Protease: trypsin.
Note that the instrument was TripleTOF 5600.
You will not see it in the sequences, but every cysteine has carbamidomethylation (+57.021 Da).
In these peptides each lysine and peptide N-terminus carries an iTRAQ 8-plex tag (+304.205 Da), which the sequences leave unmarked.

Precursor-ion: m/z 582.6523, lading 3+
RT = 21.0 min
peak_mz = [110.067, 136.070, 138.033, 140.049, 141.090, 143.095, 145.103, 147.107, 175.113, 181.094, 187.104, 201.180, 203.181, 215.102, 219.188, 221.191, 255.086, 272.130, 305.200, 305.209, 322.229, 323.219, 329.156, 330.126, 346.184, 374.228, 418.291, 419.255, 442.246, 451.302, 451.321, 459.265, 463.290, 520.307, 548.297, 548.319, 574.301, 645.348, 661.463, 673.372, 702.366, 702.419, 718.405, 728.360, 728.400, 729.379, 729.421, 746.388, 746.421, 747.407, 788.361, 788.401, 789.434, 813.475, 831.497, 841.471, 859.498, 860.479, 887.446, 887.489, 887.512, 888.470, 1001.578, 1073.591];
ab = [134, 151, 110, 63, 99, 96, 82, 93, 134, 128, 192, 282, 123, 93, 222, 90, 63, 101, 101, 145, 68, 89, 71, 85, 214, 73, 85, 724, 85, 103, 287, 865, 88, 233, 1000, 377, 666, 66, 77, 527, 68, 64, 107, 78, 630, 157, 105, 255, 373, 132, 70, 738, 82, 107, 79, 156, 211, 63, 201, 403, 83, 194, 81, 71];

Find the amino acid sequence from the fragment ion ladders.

Charge 3+ and m/z 582.6523 put the neutral mass of the precursor at 1744.935 Da.

The y series is read from the C-terminus and starts from water plus a proton (19.018):
y? 346.184: +327.166 = residues not identified by this step
y? 459.265: +113.081 = L/I
y? 574.301: +115.036 = D
y? 673.372: +99.071 = V
y? 788.401: +115.029 = D
MH+ - last y ion: 957.54 = residues not identified by this step

For the b series, read from the N-terminus and start from a proton (1.007):
b1 419.255: +418.248 = N with the terminal +304.21
b2 548.297: +129.042 = E
b3 645.348: +97.051 = P
b4 746.388: +101.040 = T

Joining the ladders at b 746.388 and y 788.401: 212.16 = a gap that fits L/I + V (order open)

From these steps alone: NEPT<gap 212.16>DVDL<gap 327.166>. Each L may be isoleucine.

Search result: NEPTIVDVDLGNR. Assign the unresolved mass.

- IV: calculated 212.152, observed 212.16
- GNR: calculated 327.166, observed 327.166
Peptide mass: 1744.926 Da (calculated).

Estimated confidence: near certain
Fragment matches: internal-VD = 215.102, y2-NH3 = 272.130, y3-NH3 = 329.156, y3 = 346.184, b1 = 419.255, y4-NH3 = 442.246, y4 = 459.265, a2 = 520.307, b2 = 548.297, y5 = 574.301, b3 = 645.348, y6 = 673.372, a4 = 718.405, b4-H2O = 728.400, b4-NH3 = 729.379, b4 = 746.388, y7 = 788.401, b5-H2O = 841.471, b5 = 859.498, y8 = 887.446, b7 = 1073.591